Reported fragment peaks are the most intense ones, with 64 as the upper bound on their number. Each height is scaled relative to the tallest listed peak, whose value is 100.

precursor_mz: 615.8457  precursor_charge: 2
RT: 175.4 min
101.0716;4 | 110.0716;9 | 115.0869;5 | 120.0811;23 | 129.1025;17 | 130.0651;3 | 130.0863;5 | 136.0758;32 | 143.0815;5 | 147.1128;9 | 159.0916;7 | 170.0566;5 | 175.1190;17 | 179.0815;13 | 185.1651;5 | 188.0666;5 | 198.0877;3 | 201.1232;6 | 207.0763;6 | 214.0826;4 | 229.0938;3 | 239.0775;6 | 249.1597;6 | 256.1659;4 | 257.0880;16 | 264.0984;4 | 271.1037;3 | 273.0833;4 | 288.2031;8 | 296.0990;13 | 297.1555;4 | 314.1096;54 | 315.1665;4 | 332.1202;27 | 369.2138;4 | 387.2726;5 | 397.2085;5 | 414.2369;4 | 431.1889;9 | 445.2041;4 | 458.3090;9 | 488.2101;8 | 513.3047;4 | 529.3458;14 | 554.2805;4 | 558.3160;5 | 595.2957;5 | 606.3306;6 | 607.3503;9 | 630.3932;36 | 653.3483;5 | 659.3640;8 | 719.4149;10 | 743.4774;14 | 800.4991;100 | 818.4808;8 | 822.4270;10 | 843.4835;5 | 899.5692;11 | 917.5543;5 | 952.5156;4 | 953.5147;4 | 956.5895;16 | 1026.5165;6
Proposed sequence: [Carbamyl]-GSSGVGLTAAVLR (secure)
Modified residues: carbamylation on the N-terminus; Theoretical neutral mass: 1229.6728 Da; Precursor error: +3.3 ppm; Backbone bonds with an ion: 11 of 12; Source protein: DNA replication licensing factor MCM7 (MCM7, P33993); Protein positions: 408-420; Observed mass: 1229.677 Da; Order taken from the database: G1-S2
Fragment assignments: 115.0869 is int AA-28 | 143.0815 is int AA | 170.0566 is b2-18 | 175.1190 is y1 | 188.0666 is b2 | 257.0880 is b3-18 | 288.2031 is y2 | 314.1096 is b4-18 | 332.1202 is b4 | 387.2726 is y3 | 431.1889 is b5 | 458.3090 is y4 | 488.2101 is b6 | 513.3047 is y11-18(2+) | 529.3458 is y5 | 630.3932 is y6 | 743.4774 is y7 | 800.4991 is y8 | 899.5692 is y9 | 956.5895 is y10

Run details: Species sampled: Homo sapiens. Sample details: material: cell line; strain: SNU119. enzyme=trypsin. Acquired with HCD fragmentation.